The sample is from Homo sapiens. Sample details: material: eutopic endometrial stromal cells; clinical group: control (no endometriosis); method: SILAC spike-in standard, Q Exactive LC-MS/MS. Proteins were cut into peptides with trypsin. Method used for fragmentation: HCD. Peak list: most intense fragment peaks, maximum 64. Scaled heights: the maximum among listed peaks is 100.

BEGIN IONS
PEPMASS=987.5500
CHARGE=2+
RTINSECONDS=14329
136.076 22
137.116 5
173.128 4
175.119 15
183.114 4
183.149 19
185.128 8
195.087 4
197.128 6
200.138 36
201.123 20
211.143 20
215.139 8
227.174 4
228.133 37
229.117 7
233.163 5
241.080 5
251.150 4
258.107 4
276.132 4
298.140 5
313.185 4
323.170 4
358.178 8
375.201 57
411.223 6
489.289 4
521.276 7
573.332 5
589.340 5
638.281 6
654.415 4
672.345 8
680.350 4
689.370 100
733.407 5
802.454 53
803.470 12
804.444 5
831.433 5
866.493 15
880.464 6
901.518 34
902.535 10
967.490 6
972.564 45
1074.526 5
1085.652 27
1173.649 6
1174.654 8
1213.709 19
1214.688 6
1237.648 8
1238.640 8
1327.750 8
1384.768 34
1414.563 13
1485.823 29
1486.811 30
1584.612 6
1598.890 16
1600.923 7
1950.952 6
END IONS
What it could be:
1. NLFLTGNQLAVLPAGAFAR picked at isotope +1 (90%)
Modified residues: none
Monoisotopic mass: 1972.0894 Da
Source protein: Trophoblast glycoprotein (TPBG, Q13641)
Precursor neutral mass: 1973.085 Da (M+1 peak)
Residues the ladder does not order: N1-L2, P13-A14, G15-A18
Assigned peaks: 689.370 = y7 | 375.201 = b3 | 802.454 = y8 | 972.564 = y10 | 228.133 = b2 | 200.138 = a2 | 901.518 = y9 | 1384.768 = y14 | 1485.823 = y15 | 1085.652 = y11 | 211.143 = int LP | 183.149 = int LP-CO | 1213.709 = y12 | 1598.890 = y16 | 175.119 = y1 | 1327.750 = y13 | 185.128 = int LA | 358.178 = b3-NH3 | 215.139 = int LT | 672.345 = y7-NH3 | 521.276 = y5 | 197.128 = int LT-H2O | 589.340 = b5 | 313.185 = int QLA | 276.132 = int GAF